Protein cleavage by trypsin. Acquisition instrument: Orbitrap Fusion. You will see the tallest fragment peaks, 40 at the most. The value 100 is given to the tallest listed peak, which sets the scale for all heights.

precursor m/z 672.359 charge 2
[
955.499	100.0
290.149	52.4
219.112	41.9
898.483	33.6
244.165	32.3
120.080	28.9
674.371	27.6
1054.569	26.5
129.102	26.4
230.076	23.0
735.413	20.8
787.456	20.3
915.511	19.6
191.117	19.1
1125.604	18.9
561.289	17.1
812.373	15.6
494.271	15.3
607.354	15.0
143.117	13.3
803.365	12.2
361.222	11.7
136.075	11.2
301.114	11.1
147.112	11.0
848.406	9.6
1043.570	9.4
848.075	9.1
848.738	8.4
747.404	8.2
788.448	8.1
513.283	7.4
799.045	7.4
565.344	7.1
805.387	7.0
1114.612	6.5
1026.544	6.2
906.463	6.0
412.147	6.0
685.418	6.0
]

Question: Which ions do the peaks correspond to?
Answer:
494.271,y4
607.354,y5
735.413,y6
898.483,y7
955.499,y8
1054.569,y9
1125.604,y10
219.112,b2
290.149,b3
191.117,a2
120.080,immonium F
136.075,immonium Y

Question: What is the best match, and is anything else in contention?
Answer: FAAVGYQIFATR
Assignment confidence: 99%

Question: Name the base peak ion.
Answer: m/z 955.499: y8, the last 8 residues (GYQIFATR), charge 1+.

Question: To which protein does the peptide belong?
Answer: Carbamoyl phosphate synthase large chain (carB, A0AA41K3V4, Enterocloster citroniae), residues 963 to 974; the same sequence is also encoded elsewhere (other genes: 2).